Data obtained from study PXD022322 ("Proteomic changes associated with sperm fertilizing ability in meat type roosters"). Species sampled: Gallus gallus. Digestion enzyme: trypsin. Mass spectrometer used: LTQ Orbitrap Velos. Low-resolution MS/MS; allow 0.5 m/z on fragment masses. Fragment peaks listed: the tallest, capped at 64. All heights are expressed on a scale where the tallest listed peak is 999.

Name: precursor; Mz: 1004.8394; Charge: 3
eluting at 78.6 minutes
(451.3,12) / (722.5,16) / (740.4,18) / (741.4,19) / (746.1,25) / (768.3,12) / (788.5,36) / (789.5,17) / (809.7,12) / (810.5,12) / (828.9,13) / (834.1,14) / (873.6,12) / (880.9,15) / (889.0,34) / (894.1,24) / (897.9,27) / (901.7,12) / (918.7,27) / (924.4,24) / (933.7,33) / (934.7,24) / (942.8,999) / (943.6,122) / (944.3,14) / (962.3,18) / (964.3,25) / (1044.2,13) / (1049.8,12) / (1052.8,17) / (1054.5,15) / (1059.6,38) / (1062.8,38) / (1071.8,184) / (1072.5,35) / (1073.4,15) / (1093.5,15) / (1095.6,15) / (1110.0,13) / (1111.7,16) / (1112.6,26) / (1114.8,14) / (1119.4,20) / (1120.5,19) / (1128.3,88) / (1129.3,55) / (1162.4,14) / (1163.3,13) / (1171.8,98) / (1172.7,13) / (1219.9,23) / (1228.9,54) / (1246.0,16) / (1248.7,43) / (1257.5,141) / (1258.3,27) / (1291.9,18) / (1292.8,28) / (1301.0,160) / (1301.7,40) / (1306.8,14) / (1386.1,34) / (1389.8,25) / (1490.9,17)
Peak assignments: [(746.1, "y13++"), (788.5, "y6"), (789.5, "y6 isotope"), (894.1, "y16++"), (924.4, "y26+++"), (933.7, "y17-H2O++"), (942.8, "y17++"), (1059.6, "y9"), (1071.8, "y19++"), (1112.6, "b11-NH3"), (1128.3, "y20++"), (1171.8, "y21++"), (1228.9, "y22++"), (1257.5, "y23++"), (1301.0, "y24++"), (1386.1, "y26++"), (1389.8, "y12")]
Putative peptide: ELGLSGNSLEEPPAQTGSWASLTHVYLR (99%)
Mods: none
Calculated monoisotopic mass: 3011.4989 Da
Precursor error: -0.8 ppm
Share of listed intensity explained: 66%
Protein's organism: Gallus gallus